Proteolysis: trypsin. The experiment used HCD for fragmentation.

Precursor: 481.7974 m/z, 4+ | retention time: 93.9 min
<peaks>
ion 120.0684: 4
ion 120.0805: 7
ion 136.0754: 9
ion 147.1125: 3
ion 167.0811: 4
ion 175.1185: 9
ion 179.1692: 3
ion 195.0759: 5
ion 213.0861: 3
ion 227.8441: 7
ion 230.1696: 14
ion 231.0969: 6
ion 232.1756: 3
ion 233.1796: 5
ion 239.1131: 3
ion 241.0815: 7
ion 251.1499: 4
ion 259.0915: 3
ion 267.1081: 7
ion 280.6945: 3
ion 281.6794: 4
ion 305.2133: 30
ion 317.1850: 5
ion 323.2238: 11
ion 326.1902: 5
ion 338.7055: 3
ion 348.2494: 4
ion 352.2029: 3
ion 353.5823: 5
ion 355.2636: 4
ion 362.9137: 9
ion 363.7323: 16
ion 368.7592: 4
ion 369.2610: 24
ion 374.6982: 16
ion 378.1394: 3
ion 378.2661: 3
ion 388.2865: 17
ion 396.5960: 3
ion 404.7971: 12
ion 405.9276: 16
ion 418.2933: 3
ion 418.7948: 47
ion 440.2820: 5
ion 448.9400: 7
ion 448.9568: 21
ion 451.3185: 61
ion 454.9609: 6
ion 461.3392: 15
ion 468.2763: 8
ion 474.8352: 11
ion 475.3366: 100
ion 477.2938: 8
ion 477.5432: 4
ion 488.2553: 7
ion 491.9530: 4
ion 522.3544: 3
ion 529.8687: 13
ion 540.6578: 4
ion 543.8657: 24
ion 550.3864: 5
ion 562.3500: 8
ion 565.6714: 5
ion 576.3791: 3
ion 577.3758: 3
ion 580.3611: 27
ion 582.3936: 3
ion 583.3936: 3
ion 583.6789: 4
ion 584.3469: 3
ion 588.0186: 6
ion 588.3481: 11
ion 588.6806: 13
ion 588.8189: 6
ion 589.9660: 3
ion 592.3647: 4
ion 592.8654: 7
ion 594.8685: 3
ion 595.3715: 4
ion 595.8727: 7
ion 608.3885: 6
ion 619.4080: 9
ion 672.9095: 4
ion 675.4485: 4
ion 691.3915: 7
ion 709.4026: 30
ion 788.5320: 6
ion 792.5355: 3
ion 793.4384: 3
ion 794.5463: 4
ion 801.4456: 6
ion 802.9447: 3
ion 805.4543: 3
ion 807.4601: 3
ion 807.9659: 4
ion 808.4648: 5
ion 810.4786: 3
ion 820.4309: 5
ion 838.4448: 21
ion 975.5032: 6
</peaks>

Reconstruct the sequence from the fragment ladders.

The precursor, m/z 481.7974 with charge state 4+, has neutral mass 1923.160 Da.

With water plus a proton (19.018) as the starting point, the y ladder from the C-terminus reads:
y1 451.3185: +432.3007 = K(+304.21)
y2 580.3611: +129.0426 = E
y3 709.4026: +129.0415 = E
y4 838.4448: +129.0422 = E
y5 975.5032: +137.0584 = H
Interval from the last y ion to the full peptide (MH+): 948.66 = a stretch that the mass alone does not identify

Sequence with mass gaps: <948.66>HEEEK[+304.2071].

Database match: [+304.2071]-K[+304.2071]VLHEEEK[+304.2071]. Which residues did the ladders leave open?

The gap of 948.66 is [+304.2071]-K[+304.2071]VL, calculated 948.662.
Whole peptide: calculated 1923.161 Da, measured 1923.160.

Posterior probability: 0.99
Labelled peaks: 451.3185 is y1, 580.3611 is y2, 709.4026 is y3, 838.4448 is y4, 975.5032 is y5, 488.2553 is y5^2, 369.2610 is b1^2, 418.7948 is b2^2, 475.3366 is b3^2, 543.8657 is b4^2, 362.9137 is b4^3, 608.3885 is b5^2, 405.9276 is b5^3, 672.9095 is b6^2, 448.9400 is b6^3, 491.9530 is b7^3, 562.3500 is y2-H2O, 281.6794 is y2-H2O^2, 691.3915 is y3-H2O, 820.4309 is y4-H2O, 477.2938 is parent-H2O^4, 477.5432 is parent-NH3^4, 231.0969 is internal EE-CO, 239.1131 is internal HE-CO, 241.0815 is internal EE-H2O, 251.1499 is internal LH, 259.0915 is internal EE, 267.1081 is internal HE, 305.2133 is tag ion